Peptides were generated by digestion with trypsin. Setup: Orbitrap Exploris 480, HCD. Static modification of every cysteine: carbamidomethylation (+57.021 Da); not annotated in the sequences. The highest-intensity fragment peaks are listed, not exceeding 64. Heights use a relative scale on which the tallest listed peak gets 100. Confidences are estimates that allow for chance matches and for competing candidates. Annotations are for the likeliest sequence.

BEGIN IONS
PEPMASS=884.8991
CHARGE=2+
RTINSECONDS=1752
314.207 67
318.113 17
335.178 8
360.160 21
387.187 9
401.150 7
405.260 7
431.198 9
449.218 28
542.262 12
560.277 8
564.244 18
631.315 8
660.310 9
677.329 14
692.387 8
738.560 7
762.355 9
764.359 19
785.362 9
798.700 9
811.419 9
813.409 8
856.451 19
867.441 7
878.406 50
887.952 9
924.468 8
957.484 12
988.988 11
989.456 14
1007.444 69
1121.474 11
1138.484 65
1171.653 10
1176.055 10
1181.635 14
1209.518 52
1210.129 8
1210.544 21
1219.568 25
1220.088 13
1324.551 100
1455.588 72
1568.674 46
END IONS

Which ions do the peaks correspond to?
mz,ion
335.178,y3+
449.218,y4+
564.244,y5+
677.329,y6+
764.359,y7+
878.406,y8+
1007.444,y9+
1138.484,y10+
1209.518,y11+
1324.551,y12+
1455.588,y13+
1568.674,y14+
314.207,b3+
560.277,b5+
631.315,b6+
762.355,b7+
660.310,y6-NH3+
431.198,y8-NH3++
1121.474,y10-NH3+
542.262,b5-H2O+
318.113,int(MDA)
360.160,int(LMD)

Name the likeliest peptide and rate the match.
TVLMDAMENSLDNGMK
Confidence in the match: 0.99